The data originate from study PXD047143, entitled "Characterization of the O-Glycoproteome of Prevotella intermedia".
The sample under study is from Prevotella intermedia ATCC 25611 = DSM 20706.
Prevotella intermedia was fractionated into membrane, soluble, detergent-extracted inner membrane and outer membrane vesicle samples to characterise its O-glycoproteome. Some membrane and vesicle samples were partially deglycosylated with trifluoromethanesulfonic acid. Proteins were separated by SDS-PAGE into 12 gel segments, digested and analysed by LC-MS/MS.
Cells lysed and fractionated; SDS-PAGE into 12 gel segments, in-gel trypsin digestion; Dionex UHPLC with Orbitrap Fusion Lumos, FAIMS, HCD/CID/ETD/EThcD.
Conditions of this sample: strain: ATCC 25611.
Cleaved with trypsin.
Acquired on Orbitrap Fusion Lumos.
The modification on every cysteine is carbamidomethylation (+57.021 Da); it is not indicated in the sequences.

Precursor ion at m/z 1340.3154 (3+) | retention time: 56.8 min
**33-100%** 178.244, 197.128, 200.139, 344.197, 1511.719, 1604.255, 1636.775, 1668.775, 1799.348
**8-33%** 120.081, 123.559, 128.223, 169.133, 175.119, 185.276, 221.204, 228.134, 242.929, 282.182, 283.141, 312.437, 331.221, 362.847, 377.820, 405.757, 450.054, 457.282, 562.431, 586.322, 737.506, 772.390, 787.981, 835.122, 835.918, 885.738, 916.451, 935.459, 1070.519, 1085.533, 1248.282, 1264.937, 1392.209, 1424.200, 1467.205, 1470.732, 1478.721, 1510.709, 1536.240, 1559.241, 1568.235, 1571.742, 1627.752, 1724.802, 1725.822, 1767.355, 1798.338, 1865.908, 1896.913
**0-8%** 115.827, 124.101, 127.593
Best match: NIPVFLEADSSSTM[Oxidation]QTIAEVAQSVSNNVHELSSADRR
Probability: 0.90
Alternatives: -
Modifications: oxidation on M14
Chemical formula: C167H272N50O63S
Calculated mass: 4017.9338 Da
Explained intensity: 37%
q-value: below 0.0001
Precursor neutral mass: 4017.924 Da
Assignments: 175.119 y1 | 331.221 y2 | 1070.519 y9 | 835.918 y15²⁺ | 935.459 y17²⁺ | 1467.205 y27²⁺ | 1510.709 y28²⁺ | 1568.235 y29²⁺ | 1724.802 y32²⁺ | 1798.338 y33²⁺ | 228.134 b2 | 1636.775 b15 | 916.451 y8-NH3 | 1478.721 y28-CH4SO²⁺ | 1536.240 y29-CH4SO²⁺ | 1559.241 y29-H2O²⁺ | 200.139 a2 | 344.197 int. PVF | 457.282 int. IPVF | 586.322 int. PVFLE | 120.081 Imm-F